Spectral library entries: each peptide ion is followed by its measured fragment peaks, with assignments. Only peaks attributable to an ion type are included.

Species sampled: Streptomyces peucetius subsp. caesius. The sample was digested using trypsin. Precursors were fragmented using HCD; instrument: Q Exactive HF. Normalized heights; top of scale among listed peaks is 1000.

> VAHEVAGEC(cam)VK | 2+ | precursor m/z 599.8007
84.081; 402 (imm(K-NH3))
110.072; 1000 (imm(H))
129.102; 665 (y1-H2O)
130.086; 182 (y1-NH3)
133.043; 94 (imm(C(cam)))
147.113; 153 (y1)
246.181; 73 (y2)
290.160; 71 (b3-H2O)
308.172; 340 (b3)
338.143; 86 (int. AHE)
406.211; 138 (y3)
437.214; 173 (b4)
514.746; 518 (y9²⁺)
536.282; 106 (b5)
550.262; 89 (y10²⁺)
592.276; 101 (y5)
663.311; 227 (y6)
762.384; 390 (y7)
891.425; 347 (y8)
Confidence: 99%

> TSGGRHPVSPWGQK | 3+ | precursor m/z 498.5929
110.072; 250 (imm(H))
112.087; 123 (imm(R-NH3))
129.102; 1000 (y1-H2O)
130.086; 492 (y1-NH3)
147.113; 494 (y1)
159.092; 169 (imm(W))
161.092; 727 (a2)
169.134; 885 (int. PV-CO)
185.093; 104 (int. SP)
189.087; 267 (b2)
197.127; 230 (int. PV)
256.145; 205 (int. PW-CO)
257.163; 131 (y2-H2O)
258.145; 205 (y2-NH3)
271.150; 158 (int. GGR)
284.139; 197 (int. PW)
332.193; 649 (y3)
341.161; 129 (int. PWG)
358.185; 230 (int. SGGR)
396.707; 153 (b8²⁺)
408.210; 119 (int. GGRH)
431.221; 222 (b9-H2O²⁺)
441.225; 115 (b5-H2O)
449.746; 154 (y8²⁺)
459.231; 604 (b5)
469.219; 156 (int. PWGQ)
518.272; 262 (y4)
568.296; 310 (a6)
596.290; 973 (b6)
610.305; 157 (b12²⁺)
615.326; 699 (y5)
644.832; 141 (y12-NH3²⁺)
653.345; 499 (y12²⁺)
688.348; 128 (y13-NH3²⁺)
696.861; 473 (y13²⁺)
702.356; 940 (y6)
792.417; 143 (b8)
801.431; 204 (y7)
861.431; 186 (b9-H2O)
898.480; 200 (y8)
Confidence: 99%

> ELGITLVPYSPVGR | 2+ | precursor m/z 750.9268
136.076; 35 (imm(Y))
143.118; 111 (int. LG-CO)
169.134; 36 (int. VP-CO)
171.113; 42 (int. LG)
175.119; 122 (y1)
197.128; 109 (int. VP)
215.139; 224 (a2)
225.123; 191 (b2-H2O)
243.132; 55 (b2)
254.150; 176 (int. PVG)
272.163; 51 (a3)
282.145; 30 (b3-H2O)
300.155; 167 (b3)
385.245; 83 (int. LGIT)
395.231; 28 (b4-H2O)
411.235; 38 (y4-NH3)
428.261; 49 (y4)
496.277; 145 (b5-H2O)
514.285; 33 (b5)
515.293; 41 (y5)
609.362; 32 (b6-H2O)
775.410; 1000 (y7)
874.479; 229 (y8)
987.560; 142 (y9)
1088.612; 278 (y10)
1258.719; 57 (y12)
Confidence: 99%

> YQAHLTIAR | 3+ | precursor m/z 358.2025
84.045; 52 (imm(Q-NH3))
86.097; 756 (imm(L/I))
110.072; 342 (imm(H))
136.076; 1000 (imm(Y))
158.092; 88 (y1-NH3)
175.119; 372 (y1)
209.103; 126 (int. AH)
223.155; 78 (int. HL-CO)
229.129; 53 (y2-NH3)
246.156; 106 (y2)
251.150; 59 (int. HL)
355.719; 111 (y6²⁺)
446.755; 134 (y8-NH3²⁺)
460.290; 316 (y4)
573.375; 248 (y5)
710.434; 88 (y6)
Confidence: 99%

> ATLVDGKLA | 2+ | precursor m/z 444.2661
72.082; 239 (imm(V))
74.061; 79 (imm(T))
84.081; 96 (imm(K-NH3))
86.097; 1000 (imm(L/I))
145.097; 127 (a2)
155.082; 64 (b2-H2O)
173.092; 113 (b2)
185.129; 36 (y2-H2O)
268.166; 148 (b3-H2O)
301.151; 71 (int. DGK)
331.235; 22 (y3)
388.256; 53 (y4)
400.220; 21 (int. VDGK)
414.236; 82 (int. DGKL)
503.282; 69 (y5)
602.351; 57 (y6)
Confidence: 99%

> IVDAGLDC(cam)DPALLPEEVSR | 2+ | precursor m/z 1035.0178
159.076; 31 (int. DA-CO)
169.097; 28 (int. PA)
175.119; 84 (y1)
185.165; 128 (a2)
187.071; 41 (int. DA)
213.160; 63 (b2)
229.117; 28 (int. LD)
242.149; 49 (int. AGL)
244.092; 101 (int. DAG)
262.151; 62 (y2)
282.182; 53 (int. PAL)
286.139; 58 (int. VDA)
328.187; 152 (b3)
357.177; 184 (int. DAGL)
361.219; 65 (y3)
391.093; 44 (int. DC(cam)D)
399.223; 43 (b4)
428.252; 40 (a5)
456.246; 79 (b5)
490.262; 81 (y4)
541.334; 26 (a6)
569.325; 30 (b6)
619.302; 32 (y5)
699.332; 36 (y6-NH3)
716.357; 1000 (y6)
811.438; 25 (y7-H2O)
829.442; 329 (y7)
942.520; 97 (y8)
1013.550; 37 (y9)
1110.616; 838 (y10)
1127.492; 27 (b11)
1225.635; 102 (y11)
1385.667; 92 (y12)
1500.703; 177 (y13)
1613.777; 42 (y14)
1670.793; 67 (y15)
1741.813; 24 (y16)
1856.859; 46 (y17)
Confidence: 99%